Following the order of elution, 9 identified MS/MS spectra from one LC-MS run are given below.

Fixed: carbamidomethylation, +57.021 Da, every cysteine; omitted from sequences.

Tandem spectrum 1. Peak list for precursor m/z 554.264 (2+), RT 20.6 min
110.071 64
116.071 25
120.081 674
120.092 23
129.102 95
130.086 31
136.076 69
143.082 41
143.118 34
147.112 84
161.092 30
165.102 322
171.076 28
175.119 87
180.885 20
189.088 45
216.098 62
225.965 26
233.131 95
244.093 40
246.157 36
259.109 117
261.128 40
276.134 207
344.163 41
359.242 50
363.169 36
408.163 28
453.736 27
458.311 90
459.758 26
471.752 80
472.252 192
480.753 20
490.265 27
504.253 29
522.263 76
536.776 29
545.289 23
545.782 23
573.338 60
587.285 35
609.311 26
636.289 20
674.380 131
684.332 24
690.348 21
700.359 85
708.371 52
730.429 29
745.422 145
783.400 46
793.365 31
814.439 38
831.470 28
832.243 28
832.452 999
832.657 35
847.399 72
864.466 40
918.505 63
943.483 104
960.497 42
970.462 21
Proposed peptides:
1. M[+15.9949]LM[+15.9949]LDPAER | 90%
Modifications: oxidation on M1 and oxidation on M3 | Chemical formula: C45H78N12O16S2 | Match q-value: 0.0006 | Measured neutral mass: 1106.513 Da
Fragment ions: 175.12 -> y1, 233.13 -> a2, 261.13 -> b2, 344.16 -> b3-CH4SO, 408.16 -> b3, 472.25 -> y4, 522.26 -> precursor-CH4SO++, 587.29 -> y5, 700.36 -> y6, 783.40 -> y7-CH4SO, 847.40 -> y7
Likely also present: FQSATDVIAR, charge 2, m/z 554.30; its peaks: 246.16 -> y2, 276.13 -> b2, 359.24 -> y3, 363.17 -> b3, 458.31 -> y4, 573.34 -> y5, 674.38 -> y6, 745.42 -> y7, 832.45 -> y8

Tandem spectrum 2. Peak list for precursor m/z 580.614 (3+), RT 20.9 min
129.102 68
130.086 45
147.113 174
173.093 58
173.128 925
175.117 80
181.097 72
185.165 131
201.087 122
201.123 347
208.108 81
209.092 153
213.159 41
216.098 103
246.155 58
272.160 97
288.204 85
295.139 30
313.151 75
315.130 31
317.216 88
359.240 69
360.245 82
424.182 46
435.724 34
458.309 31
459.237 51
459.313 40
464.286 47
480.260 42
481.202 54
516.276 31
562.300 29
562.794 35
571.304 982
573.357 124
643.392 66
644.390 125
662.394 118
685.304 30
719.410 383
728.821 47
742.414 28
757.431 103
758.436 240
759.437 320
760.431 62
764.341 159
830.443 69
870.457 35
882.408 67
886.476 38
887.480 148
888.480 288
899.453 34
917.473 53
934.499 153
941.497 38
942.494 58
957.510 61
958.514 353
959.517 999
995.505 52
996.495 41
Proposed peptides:
1. VIASCFSEKGEEDLR | 90%
Modifications: only the fixed ones | Chemical formula: C73H118N20O27S | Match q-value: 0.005 | From protein: Dehydrogenase/reductase 9 (DHRS9, A0A2U9AVC4) | Location: 56-70 | Protein's organism: Scophthalmus maximus | Measured neutral mass: 1738.820 Da
Fragment ions: 175.12 -> y1, 185.17 -> a2, 213.16 -> b2, 288.20 -> y2, 685.30 -> y11++, 728.82 -> y12++, 764.34 -> y13++
Likely also present: QPSQGPTFGIK, charge 2, m/z 580.31; its peaks: 147.11 -> y1, 313.15 -> b3, 317.22 -> y3, 464.29 -> y4, 719.41 -> y7, 934.50 -> y9

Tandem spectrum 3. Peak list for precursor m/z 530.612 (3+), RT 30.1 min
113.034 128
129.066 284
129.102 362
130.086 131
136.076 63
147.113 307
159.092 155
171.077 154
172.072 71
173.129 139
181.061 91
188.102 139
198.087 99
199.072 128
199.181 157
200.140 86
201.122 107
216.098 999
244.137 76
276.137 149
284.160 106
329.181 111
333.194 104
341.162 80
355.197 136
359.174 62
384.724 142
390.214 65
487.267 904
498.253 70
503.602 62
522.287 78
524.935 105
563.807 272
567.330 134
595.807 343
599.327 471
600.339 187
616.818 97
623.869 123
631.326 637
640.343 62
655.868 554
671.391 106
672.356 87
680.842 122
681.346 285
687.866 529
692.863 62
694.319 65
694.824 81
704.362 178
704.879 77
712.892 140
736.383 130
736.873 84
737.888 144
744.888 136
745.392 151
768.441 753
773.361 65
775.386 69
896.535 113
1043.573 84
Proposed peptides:
1. TNLAM[+15.9949]M[+15.9949]KPALPGWK | 99%
Modifications: oxidation on M5 and oxidation on M6 | Chemical formula: C71H116N18O19S2 | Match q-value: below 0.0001 | Measured neutral mass: 1588.814 Da
Fragment ions: 129.10 -> y1-H2O, 130.09 -> y1-NH3, 147.11 -> y1, 159.09 -> imm. W, 188.10 -> a2, 198.09 -> b2-H2O, 199.07 -> b2-NH3, 216.10 -> b2, 244.14 -> y4++, 276.14 -> internal M[+15.9949]K, 329.18 -> b3, 333.19 -> y2, 341.16 -> internal PGW, 384.72 -> y7++, 390.21 -> y3, 487.27 -> y4, 522.29 -> y9++, 524.94 -> precursor-NH3+++, 563.81 -> y10-CH4SO++, 595.81 -> y10++, 599.33 -> y11-CH4SO++, 631.33 -> y11++, 655.87 -> y12-CH4SO++, 671.39 -> y6, 687.87 -> y12++, 712.89 -> y13-CH4SO++, 736.38 -> y13-NH3++, 744.89 -> y13++, 745.39 -> y13++ isotope, 768.44 -> y7, 896.54 -> y8, 1043.57 -> y9

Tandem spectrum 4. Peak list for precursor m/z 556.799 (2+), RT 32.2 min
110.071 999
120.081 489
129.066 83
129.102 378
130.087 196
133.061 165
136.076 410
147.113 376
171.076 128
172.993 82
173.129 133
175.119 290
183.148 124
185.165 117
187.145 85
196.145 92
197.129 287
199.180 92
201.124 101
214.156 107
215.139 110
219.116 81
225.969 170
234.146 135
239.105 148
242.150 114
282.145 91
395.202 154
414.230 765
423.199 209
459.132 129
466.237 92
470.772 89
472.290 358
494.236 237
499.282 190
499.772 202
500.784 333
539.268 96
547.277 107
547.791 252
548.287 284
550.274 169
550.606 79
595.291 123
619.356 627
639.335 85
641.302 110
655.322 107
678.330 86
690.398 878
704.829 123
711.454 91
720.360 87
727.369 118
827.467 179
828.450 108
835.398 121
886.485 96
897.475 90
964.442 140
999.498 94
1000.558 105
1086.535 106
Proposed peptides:
1. DGLHAFPISR | 99%
Modifications: none | Chemical formula: C50H77N15O14 | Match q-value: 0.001 | Measured neutral mass: 1111.583 Da
Fragment ions: 110.07 -> imm. H, 120.08 -> imm. F, 173.13 -> internal IS-CO, 175.12 -> y1, 201.12 -> internal IS, 395.20 -> a4, 414.23 -> y7++, 423.20 -> b4, 470.77 -> y8++, 472.29 -> y4, 494.24 -> b5, 499.28 -> y9++, 547.79 -> precursor-H2O++, 548.29 -> precursor-NH3++, 619.36 -> y5, 641.30 -> b6, 690.40 -> y6

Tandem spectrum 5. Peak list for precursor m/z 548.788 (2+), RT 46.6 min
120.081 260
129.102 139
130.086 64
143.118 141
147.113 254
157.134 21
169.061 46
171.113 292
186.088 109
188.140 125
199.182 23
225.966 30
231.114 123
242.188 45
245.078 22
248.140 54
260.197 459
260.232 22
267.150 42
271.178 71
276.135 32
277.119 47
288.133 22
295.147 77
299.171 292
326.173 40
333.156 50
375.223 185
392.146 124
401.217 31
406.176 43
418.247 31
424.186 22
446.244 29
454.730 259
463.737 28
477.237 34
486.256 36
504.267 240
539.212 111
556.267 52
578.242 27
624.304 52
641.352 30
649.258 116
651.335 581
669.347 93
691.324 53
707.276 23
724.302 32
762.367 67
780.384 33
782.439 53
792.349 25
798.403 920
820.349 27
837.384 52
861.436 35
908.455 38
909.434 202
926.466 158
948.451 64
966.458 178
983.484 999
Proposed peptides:
1. LGQFFEDLK | 99%
Modifications: none | Chemical formula: C52H77N11O15 | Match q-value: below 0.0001 | From protein: Putative type-4 ice-structuring protein-like (LOC118291851, A0A2U9CZM5) | Location: 29-37 | Protein's organism: Scophthalmus maximus | Measured neutral mass: 1095.561 Da
Fragment ions: 120.08 -> imm. F, 129.10 -> y1-H2O, 130.09 -> y1-NH3, 143.12 -> a2, 147.11 -> y1, 171.11 -> b2, 186.09 -> internal GQ, 242.19 -> y2-H2O, 245.08 -> internal ED, 248.14 -> internal QF-CO, 260.20 -> y2, 267.15 -> internal FF-CO, 271.18 -> a3, 276.14 -> internal QF, 277.12 -> internal FE, 295.15 -> internal FF, 299.17 -> b3, 326.17 -> y5++, 333.16 -> internal GQF, 375.22 -> y3, 392.15 -> internal FED, 406.18 -> internal FFE-H2O, 418.25 -> a4, 424.19 -> internal FFE, 446.24 -> b4, 454.73 -> y7-H2O++, 463.74 -> y7++, 486.26 -> y4-H2O, 504.27 -> y4, 539.21 -> internal FFED, 651.34 -> y5, 798.40 -> y6, 820.35 -> b7-NH3, 837.38 -> b7, 908.46 -> y7-H2O, 909.43 -> y7-NH3, 926.47 -> y7, 966.46 -> y8-NH3, 983.48 -> y8
Likely also present: RNPMGLIVALDDNSK, charge 3, m/z 548.29; its peaks: 556.27 -> b5, 578.24 -> y5, 669.35 -> b6, 691.32 -> y6, 762.37 -> y7, 782.44 -> b7, 861.44 -> y8

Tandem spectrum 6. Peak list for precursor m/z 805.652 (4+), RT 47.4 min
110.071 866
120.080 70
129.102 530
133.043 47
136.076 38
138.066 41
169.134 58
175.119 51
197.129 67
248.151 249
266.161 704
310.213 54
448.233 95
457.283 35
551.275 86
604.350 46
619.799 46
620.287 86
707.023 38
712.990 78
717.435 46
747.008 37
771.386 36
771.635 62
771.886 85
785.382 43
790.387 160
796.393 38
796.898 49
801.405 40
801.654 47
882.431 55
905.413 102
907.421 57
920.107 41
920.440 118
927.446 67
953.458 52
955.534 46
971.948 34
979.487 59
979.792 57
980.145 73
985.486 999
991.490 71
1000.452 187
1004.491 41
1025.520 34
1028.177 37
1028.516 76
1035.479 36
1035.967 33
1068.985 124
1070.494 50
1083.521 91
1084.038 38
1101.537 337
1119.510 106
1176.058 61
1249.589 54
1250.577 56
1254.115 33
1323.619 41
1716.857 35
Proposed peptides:
1. HKPVLFFLTHGESSAGLCHPVDGIGDICR | 99%
Modifications: only the fixed ones | Chemical formula: C142H219N41O41S2 | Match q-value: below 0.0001 | Measured neutral mass: 3218.579 Da
Fragment ions: 110.07 -> imm. H, 120.08 -> imm. F, 133.04 -> imm. C(cam), 169.13 -> internal PV-CO, 175.12 -> y1, 197.13 -> internal PV, 248.15 -> b2-H2O, 266.16 -> b2, 310.21 -> internal PVL, 448.23 -> y3, 457.28 -> internal PVLF, 551.28 -> y10++, 604.35 -> internal PVLFF, 619.80 -> y11++, 620.29 -> y5, 707.02 -> b19+++, 712.99 -> y20+++, 717.44 -> internal PVLFFL, 771.39 -> y28++++, 771.64 -> y28++++ isotope, 771.89 -> y28++++ 2nd isotope, 790.39 -> y7, 801.41 -> precursor-NH3++++, 801.65 -> precursor-NH3++++ isotope, 905.41 -> y8, 907.42 -> y17++, 920.11 -> y25+++, 920.44 -> y25+++ isotope, 971.95 -> y18++, 985.49 -> y27+++, 991.49 -> b18++, 1000.45 -> y19++, 1004.49 -> y9, 1028.18 -> y28+++, 1028.52 -> y28+++ isotope, 1068.99 -> y20++, 1083.52 -> y10-H2O, 1101.54 -> y10, 1119.51 -> y21++, 1176.06 -> y22++, 1249.59 -> y23++

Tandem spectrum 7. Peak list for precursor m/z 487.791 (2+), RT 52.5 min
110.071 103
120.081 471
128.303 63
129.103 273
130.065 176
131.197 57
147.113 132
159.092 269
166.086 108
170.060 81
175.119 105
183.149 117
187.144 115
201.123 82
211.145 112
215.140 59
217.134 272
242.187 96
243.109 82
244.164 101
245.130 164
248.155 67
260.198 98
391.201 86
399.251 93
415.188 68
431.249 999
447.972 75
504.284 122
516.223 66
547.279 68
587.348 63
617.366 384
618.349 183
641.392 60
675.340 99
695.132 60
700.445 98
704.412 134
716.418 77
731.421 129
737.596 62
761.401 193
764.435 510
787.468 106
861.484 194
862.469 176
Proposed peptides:
1. IPFLLM[+15.9949]PK | 99%
Modifications: oxidation on M6 | Chemical formula: C48H79N9O10S | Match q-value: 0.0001 | Measured neutral mass: 973.567 Da
Fragment ions: 120.08 -> imm. F, 129.10 -> y1-H2O, 147.11 -> y1, 183.15 -> a2, 211.15 -> b2, 217.13 -> internal PF-CO, 244.16 -> y2, 245.13 -> internal PF, 391.20 -> y3, 399.25 -> y7-CH4SO++, 431.25 -> y7++, 504.28 -> y4, 617.37 -> y5, 731.42 -> b6, 764.44 -> y6, 861.48 -> y7

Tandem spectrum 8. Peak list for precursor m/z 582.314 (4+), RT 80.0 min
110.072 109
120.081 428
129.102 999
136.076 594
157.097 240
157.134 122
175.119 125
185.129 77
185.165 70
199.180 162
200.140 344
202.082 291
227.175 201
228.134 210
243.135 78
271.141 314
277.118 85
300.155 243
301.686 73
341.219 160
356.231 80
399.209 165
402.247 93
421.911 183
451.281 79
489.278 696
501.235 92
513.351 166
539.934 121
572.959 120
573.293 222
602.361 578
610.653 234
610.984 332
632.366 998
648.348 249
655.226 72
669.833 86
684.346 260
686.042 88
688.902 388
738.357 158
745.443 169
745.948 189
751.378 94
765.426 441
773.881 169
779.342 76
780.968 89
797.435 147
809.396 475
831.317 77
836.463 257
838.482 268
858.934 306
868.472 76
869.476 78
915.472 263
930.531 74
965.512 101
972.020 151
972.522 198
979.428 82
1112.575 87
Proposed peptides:
1. GVNLLLVAAHEFGHALGLDHSR | 99%
Modifications: none | Chemical formula: C104H164N32O29 | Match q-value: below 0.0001 | From protein: Putative collagenase 3-like (LOC118299769, A0A2U9B609) | Location: 212-233 | Protein's organism: Scophthalmus maximus | Measured neutral mass: 2325.227 Da
Fragment ions: 110.07 -> imm. H, 120.08 -> imm. F, 129.10 -> a2, 157.10 -> b2, 157.13 -> internal AL-CO, 175.12 -> y1, 185.13 -> internal AL, 199.18 -> internal LL-CO, 200.14 -> internal NL-CO, 227.18 -> internal LL, 228.13 -> internal NL, 271.14 -> b3, 277.12 -> internal EF, 341.22 -> internal NLL, 399.21 -> y3, 539.93 -> y15+++, 572.96 -> y16+++, 573.29 -> y16+++ isotope, 610.65 -> y17+++, 610.98 -> y17+++ isotope, 648.35 -> y18+++, 669.83 -> y12++, 684.35 -> y6, 686.04 -> y19+++, 738.36 -> y13++, 765.43 -> b15++, 773.88 -> y14++, 797.44 -> y7, 809.40 -> y15++, 858.93 -> y16++, 868.47 -> y8, 869.48 -> y8 isotope, 915.47 -> y17++, 972.02 -> y18++, 972.52 -> y18++ isotope
Likely also present: SNIDAMFEAYISNLR, charge 3, m/z 581.95; its peaks: 202.08 -> b2, 402.25 -> y3, 489.28 -> y4, 501.24 -> b5, 602.36 -> y5, 779.34 -> b7, 836.46 -> y7, 965.51 -> y8, 1112.58 -> y9

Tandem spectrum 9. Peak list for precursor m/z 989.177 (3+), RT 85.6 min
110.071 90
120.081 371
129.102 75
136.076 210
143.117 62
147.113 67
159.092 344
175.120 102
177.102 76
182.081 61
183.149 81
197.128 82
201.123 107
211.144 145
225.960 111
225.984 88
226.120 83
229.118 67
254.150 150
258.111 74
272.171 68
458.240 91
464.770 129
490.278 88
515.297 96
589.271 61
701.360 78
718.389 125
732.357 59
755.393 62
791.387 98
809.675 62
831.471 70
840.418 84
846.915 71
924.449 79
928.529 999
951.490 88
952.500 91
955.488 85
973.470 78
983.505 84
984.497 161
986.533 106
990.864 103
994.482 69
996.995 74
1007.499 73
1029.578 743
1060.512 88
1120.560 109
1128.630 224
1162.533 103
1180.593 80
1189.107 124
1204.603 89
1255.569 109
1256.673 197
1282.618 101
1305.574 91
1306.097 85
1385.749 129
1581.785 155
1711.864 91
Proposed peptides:
1. GTLWMSEEHPLSLVEQVTPIIDLMAR | 90%
Modifications: none | Chemical formula: C132H213N33O40S2 | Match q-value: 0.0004 | Measured neutral mass: 2964.509 Da
Fragment ions: 110.07 -> imm. H, 159.09 -> imm. W, 175.12 -> y1, 183.15 -> internal PL-CO, 201.12 -> internal LS, 211.14 -> internal PL, 229.12 -> internal VE, 254.15 -> b3-H2O, 258.11 -> internal EQ, 458.24 -> b4, 464.77 -> y8++, 490.28 -> y4, 515.30 -> y9++, 589.27 -> b5, 701.36 -> y6-NH3, 718.39 -> y6, 732.36 -> b13-H2O++, 831.47 -> y7, 928.53 -> y8, 983.51 -> precursor-NH3+++, 1029.58 -> y9, 1128.63 -> y10, 1180.59 -> y21-NH3++, 1189.11 -> y21++, 1385.75 -> y12

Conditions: The origin of the sample is Scophthalmus maximus. Sample details: material: liver lipid droplets; time: 48 hours post-injection; treatment: PBS injection (control). Digestion was done with trypsin. Which instrument and fragmentation? Q Exactive HF and HCD.